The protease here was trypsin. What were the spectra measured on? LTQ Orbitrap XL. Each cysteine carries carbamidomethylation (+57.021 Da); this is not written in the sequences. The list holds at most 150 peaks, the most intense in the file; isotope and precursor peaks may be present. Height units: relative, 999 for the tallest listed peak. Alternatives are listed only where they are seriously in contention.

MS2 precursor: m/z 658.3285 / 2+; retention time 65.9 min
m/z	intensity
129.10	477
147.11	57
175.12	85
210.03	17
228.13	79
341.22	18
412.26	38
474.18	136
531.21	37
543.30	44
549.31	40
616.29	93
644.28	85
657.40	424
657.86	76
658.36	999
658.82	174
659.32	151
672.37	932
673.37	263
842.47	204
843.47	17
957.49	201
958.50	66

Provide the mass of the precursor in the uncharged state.
With 1.00728 as the proton mass, (m/z − 1.00728) × 2 = 1314.642 Da.

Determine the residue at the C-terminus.
Arginine, i.e. R.

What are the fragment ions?
- 175.12: y1
- 672.37: y6
- 842.47: y8
- 957.49: y9
- 543.30: y10^2
- 474.18: b4
- 531.21: b5
- 644.28: b6
- 616.29: a6
- 673.37: y6 isotope
- 958.50: y9 isotope

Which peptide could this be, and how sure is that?
N[Deamidated]DKDGIPATVER
ID confidence: 98%

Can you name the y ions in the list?
y1, y6, y8, y9 and y10.

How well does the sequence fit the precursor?
Expected m/z 658.3281; deviation +0.7 ppm.